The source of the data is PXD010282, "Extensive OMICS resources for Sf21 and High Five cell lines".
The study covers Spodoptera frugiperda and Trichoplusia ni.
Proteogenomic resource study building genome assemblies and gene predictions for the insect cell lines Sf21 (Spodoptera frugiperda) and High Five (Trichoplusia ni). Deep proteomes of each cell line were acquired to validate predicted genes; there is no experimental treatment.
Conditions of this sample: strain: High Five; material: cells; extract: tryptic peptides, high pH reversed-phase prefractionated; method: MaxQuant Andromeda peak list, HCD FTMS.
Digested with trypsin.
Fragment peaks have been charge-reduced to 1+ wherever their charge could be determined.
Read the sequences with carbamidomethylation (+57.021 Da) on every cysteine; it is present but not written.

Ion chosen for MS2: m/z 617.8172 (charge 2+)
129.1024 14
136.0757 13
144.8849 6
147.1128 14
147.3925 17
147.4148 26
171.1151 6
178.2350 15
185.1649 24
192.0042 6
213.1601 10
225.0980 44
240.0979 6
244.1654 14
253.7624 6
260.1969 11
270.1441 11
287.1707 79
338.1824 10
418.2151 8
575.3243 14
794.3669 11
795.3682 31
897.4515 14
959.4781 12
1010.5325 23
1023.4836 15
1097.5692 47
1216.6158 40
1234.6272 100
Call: HSIAGQMSYLK
ID confidence: 99%
PTMs: none
Molecular formula: C54H87N15O16S
Monoisotopic mass: 1233.6176 Da
Error: +1.8 ppm
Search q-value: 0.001
Neutral mass: 1233.620 Da
Stretches of unproven order: A4-Y9
Fragment assignments: 129.1024 y1-H2O, 136.0757 Imm-Y, 147.1128 y1, 225.0980 b2, 260.1969 y2, 338.1824 b3, 794.3669 b8-H2O, 897.4515 y8, 1010.5325 y9, 1097.5692 y10, 1234.6272 p